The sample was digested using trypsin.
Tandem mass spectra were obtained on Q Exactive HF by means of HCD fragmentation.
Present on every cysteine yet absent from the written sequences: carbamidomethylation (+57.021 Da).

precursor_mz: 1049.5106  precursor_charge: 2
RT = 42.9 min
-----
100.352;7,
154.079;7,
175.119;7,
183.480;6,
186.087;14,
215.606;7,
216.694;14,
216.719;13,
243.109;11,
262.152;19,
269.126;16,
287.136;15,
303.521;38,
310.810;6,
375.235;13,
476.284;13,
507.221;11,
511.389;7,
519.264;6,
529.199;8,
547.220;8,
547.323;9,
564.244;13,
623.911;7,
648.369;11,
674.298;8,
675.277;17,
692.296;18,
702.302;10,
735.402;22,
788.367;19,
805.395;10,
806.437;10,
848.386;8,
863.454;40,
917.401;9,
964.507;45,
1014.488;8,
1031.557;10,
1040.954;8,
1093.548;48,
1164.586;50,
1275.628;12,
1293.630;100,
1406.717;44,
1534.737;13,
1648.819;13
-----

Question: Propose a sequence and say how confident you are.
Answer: GQTYNQIEAETGASTATISR
How sure: 0.99

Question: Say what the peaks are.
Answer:
ion	m/z
y1	175.12
y2	262.15
y3	375.24
y4	476.28
y5	547.32
y6	648.37
y7	735.40
y8	806.44
y9	863.45
y10	964.51
y11	1093.55
y12	1164.59
y13	1293.63
y14	1406.72
y16	1648.82
b2	186.09
b3	287.14
b5	564.24
b6	692.30
b7	805.40
y13-H2O	1275.63
b3-H2O	269.13
b5-NH3	547.22
b6-H2O	674.30
b6-NH3	675.28
b7-NH3	788.37
b8-NH3	917.40
internal NQ	243.11
internal QTYN	507.22

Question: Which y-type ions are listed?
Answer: y1, y2, y3, y4, y5, y6, y7, y8, y9, y10, y11, y12, y13, y14 and y16.

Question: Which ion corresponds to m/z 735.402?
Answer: The signal at m/z 735.402 is annotated y7: the last 7 residues (STATISR), charge 1+.